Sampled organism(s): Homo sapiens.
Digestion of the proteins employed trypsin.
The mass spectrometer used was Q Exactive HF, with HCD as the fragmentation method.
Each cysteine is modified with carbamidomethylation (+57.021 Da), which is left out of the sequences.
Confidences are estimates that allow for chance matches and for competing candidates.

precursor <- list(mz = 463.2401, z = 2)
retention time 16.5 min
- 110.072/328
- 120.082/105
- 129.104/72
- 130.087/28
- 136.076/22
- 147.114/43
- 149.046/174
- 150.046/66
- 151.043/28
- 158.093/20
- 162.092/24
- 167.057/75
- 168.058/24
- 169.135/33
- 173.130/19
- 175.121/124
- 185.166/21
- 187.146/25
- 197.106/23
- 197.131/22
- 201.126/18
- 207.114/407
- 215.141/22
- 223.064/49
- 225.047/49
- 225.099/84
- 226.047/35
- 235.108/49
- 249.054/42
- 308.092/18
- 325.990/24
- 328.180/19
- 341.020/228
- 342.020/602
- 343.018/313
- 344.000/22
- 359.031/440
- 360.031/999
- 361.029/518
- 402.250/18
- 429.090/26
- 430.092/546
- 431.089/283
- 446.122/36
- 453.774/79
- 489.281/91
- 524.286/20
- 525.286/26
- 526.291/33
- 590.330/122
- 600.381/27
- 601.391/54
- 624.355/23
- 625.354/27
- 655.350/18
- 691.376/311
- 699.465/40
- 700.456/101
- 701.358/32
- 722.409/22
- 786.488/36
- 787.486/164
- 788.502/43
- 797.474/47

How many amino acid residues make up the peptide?
Residues: 8.

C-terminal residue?
That is arginine (R).

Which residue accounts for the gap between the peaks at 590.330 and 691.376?
The spacing of 101.046 matches threonine (T), whose residue mass is 101.048.

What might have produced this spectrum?
SFTTSNIR
Estimated confidence: secure, 99%

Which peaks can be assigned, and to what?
{"175.121": "y1", "402.250": "y3", "489.281": "y4", "590.330": "y5", "691.376": "y6", "235.108": "b2", "158.093": "y1-NH3", "207.114": "a2", "120.082": "immonium F"}